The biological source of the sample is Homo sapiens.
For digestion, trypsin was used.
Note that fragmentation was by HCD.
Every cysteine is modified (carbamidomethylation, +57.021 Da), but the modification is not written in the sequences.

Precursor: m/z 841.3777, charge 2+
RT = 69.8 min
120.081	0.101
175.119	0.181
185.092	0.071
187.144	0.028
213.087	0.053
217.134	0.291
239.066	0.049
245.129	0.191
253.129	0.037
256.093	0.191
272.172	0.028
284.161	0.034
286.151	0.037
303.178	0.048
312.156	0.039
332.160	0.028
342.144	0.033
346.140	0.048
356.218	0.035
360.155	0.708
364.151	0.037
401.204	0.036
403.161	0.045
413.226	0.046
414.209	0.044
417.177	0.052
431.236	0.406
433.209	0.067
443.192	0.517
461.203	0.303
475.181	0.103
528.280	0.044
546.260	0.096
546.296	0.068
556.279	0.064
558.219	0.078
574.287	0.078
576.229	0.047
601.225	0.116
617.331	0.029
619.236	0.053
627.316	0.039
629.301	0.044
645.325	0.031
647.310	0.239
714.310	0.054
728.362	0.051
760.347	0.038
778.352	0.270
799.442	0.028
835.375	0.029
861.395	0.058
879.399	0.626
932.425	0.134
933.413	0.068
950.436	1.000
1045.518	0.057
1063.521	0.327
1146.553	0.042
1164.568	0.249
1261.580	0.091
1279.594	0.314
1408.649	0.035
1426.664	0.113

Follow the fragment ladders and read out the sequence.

The precursor ion at m/z 841.3777 carries charge 2+, so its neutral mass is 1680.741 Da.

y series, reading in from the C-terminus, initial value water plus a proton (19.018):
y1 175.119: +156.101 = R
y2 303.178: +128.059 = Q
y3 431.236: +128.058 = Q
y4 546.260: +115.024 = D
y5 647.310: +101.050 = T
y6 778.352: +131.042 = M
y7 879.399: +101.047 = T
y8 950.436: +71.037 = A
y9 1063.521: +113.085 = L/I
y10 1164.568: +101.047 = T
y11 1279.594: +115.026 = D
y12 1426.664: +147.070 = F
How far from the last y ion to MH+? 255.08 = a gap, left open

The b series goes from the N-terminus, and its starting value is a proton (1.007):
b(n) 256.093: +255.086 = a gap, left open
b(n) 403.161: +147.068 = F
b(n) 619.236: +216.075 = tentatively D + T, or E + S, order unknown

Partial sequence: {255.086}FDTLATMTDQQR. I and L are not distinguished.

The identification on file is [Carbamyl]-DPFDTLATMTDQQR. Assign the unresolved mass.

- [Carbamyl]-DP: calculated 255.086, observed 255.086
Its calculated mass is 1680.741 Da, and the precursor gives 1680.741.

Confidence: 0.99
Assignments: 175.119 y1, 303.178 y2, 431.236 y3, 546.260 y4, 647.310 y5, 778.352 y6, 879.399 y7, 950.436 y8, 1063.521 y9, 1164.568 y10, 1279.594 y11, 1426.664 y12, 256.093 b2, 403.161 b3, 619.236 b5, 286.151 y2-NH3, 413.226 y3-H2O, 414.209 y3-NH3, 629.301 y5-H2O, 760.347 y6-H2O, 861.395 y7-H2O, 932.425 y8-H2O, 933.413 y8-NH3, 1045.518 y9-H2O, 1146.553 y10-H2O, 1261.580 y11-H2O, 1408.649 y12-H2O, 601.225 b5-H2O, 714.310 b6-H2O, 217.134 int(PF-CO), 245.129 int(PF), 346.140 int(FDT-H2O), 360.155 int(PFD), 364.151 int(FDT), 401.204 int(DTLA), 461.203 int(PFDT), 574.287 int(PFDTL), 645.325 int(PFDTLA), 120.081 imm F